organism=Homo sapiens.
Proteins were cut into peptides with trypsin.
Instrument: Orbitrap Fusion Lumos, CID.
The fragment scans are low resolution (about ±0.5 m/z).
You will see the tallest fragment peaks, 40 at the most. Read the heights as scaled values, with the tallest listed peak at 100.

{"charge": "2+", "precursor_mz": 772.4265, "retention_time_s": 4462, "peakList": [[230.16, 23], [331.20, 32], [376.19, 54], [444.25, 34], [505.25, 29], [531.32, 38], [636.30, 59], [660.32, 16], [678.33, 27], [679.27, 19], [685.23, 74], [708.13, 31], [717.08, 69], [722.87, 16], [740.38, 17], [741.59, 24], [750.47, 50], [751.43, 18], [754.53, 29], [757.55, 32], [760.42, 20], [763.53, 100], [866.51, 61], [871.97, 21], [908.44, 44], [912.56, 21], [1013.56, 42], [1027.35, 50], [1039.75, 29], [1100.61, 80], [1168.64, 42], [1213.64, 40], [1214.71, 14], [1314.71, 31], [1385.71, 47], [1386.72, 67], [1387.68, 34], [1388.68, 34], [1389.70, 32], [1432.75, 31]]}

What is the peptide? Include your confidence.
(tmt)-TLSFTEMEK(tmt)
Confidence: 99%

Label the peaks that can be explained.
b(1) 331.20
y(1) 376.19
b(2) 444.25
y(2) 505.25
b(3) 531.32
y(3) 636.30
b(4)-H2O 660.32
b(4) 678.33
prec-H2O^2+ 763.53
y(5) 866.51
b(6) 908.44
y(6) 1013.56
y(7) 1100.61
b(8) 1168.64
y(8) 1213.64
y(8) isotope 1214.71

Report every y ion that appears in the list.
y1, y2, y3, y5, y6, y7 and y8.